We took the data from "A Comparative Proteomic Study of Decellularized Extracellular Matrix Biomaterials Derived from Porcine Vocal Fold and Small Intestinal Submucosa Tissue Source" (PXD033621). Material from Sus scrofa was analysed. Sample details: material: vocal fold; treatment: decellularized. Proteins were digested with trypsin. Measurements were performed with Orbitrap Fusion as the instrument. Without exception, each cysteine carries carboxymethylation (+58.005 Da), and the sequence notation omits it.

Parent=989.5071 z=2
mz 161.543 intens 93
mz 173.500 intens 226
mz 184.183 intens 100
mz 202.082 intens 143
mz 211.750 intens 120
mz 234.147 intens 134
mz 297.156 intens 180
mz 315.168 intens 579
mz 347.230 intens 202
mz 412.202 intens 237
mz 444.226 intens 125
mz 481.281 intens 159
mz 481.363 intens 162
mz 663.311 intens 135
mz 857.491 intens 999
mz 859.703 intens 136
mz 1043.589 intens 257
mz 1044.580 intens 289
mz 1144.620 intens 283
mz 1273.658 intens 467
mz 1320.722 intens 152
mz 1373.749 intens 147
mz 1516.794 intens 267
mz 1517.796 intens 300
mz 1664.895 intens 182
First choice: NSLFGSVETWPWQVLSK (confident)
PTMs: none; Theoretical neutral mass: 1976.9996 Da; Observed mass: 1977.000 Da; Residues whose order the peaks leave open: N1-S2, G5-V7, T9-W10, P11-V14, S16-K17
Peak assignments:
| m/z | ion |
|---|---|
| 234.15 | y2+ |
| 347.23 | y3+ |
| 857.49 | y7+ |
| 1144.62 | y9+ |
| 1273.66 | y10+ |
| 1516.79 | y13+ |
| 202.08 | b2+ |
| 315.17 | b3+ |
| 297.16 | b3-H2O+ |
| 444.23 | b4-H2O+ |
| 412.20 | PWQ internal |
| 1517.80 | y13+ iso1 |